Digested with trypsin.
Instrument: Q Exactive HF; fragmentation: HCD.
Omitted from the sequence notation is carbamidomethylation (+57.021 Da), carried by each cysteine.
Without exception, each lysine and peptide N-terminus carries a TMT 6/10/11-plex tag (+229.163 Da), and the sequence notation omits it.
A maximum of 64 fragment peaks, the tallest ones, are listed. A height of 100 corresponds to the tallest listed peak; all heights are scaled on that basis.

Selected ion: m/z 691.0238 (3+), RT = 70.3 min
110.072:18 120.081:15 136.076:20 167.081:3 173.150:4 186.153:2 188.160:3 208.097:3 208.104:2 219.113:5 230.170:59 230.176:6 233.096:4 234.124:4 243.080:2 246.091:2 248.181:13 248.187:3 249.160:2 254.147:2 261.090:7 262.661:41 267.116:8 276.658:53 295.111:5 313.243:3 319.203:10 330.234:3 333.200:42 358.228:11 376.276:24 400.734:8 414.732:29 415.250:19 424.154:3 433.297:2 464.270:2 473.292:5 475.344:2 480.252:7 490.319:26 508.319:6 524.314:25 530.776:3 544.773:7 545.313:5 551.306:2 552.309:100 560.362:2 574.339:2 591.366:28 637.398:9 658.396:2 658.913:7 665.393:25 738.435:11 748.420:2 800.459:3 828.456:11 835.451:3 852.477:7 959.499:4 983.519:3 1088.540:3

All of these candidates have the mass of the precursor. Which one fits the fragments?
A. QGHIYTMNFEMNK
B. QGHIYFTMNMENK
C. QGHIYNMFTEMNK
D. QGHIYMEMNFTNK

Candidate D, QGHIYMEMNFTNK. b and y ions matched in the spectrum: 11 for A, 10 for B, 10 for C and 18 for D.

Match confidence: 99%
Peak labels:
110.072	immonium H
120.081	immonium F
136.076	immonium Y
230.170	tag ion
233.096	internal-ME-CO
243.080	internal-ME-H2O
246.091	internal-MN
261.090	internal-ME
267.116	internal-YM-CO
276.658	b3^2
295.111	internal-YM
330.234	a1
333.200	b4^2
358.228	b1
376.276	y1
414.732	b5^2
415.250	b2
424.154	internal-YME
473.292	y2-NH3
480.252	b6^2
490.319	y2
524.314	a3
544.773	b7^2
552.309	b3
574.339	y3-NH3
591.366	y3
637.398	a4
665.393	b4
738.435	y4
800.459	a5
828.456	b5
835.451	y5-NH3
852.477	y5
959.499	b6
983.519	y6
1088.540	b7